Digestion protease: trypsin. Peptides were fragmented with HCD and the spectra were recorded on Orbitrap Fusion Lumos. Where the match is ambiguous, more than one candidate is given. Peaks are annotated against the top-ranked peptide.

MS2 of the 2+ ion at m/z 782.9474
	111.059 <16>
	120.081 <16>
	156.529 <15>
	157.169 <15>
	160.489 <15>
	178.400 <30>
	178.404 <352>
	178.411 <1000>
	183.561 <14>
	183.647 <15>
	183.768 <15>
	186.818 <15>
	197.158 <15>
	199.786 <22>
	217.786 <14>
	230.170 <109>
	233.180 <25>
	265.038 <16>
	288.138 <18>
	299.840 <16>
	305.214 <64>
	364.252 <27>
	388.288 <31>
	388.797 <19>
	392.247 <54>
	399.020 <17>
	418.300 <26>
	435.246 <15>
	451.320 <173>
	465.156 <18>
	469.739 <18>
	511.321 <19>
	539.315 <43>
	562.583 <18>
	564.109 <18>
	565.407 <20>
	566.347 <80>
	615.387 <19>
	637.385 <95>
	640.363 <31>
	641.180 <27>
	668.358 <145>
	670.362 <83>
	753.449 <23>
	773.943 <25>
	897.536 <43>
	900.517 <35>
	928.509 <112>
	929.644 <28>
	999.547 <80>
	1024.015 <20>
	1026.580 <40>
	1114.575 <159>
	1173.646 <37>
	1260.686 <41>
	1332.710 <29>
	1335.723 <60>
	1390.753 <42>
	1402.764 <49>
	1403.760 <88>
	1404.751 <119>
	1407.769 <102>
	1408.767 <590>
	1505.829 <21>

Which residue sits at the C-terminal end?
K, that is, lysine.

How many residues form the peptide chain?
The peptide has 8 residues.

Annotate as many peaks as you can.
y1 +K[TMTpro] at 451.320, y2 +D at 566.347, y3 +A at 637.385, y5 +LF at 897.536, y6 +E at 1026.580, y7 +F at 1173.646, b1 +[TMTpro]-S at 392.247, b2 +F at 539.315, b3 +E at 668.358, b5 +LF at 928.509, b6 +A at 999.547, b7 +D at 1114.575, a1 at 364.252, a2 at 511.321, a3 at 640.363, a5 at 900.517, parent-H2O++ at 773.943, imm. F at 120.081, whole tag at 305.214

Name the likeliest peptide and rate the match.
[TMTpro]-SFELFADK[TMTpro]
Conf.: 99%

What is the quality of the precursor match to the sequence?
Computed m/z 782.9470, giving +0.5 ppm error.

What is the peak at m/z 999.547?
m/z 999.547, ion b6, the first 6 residues (SFELFA), charge 1+.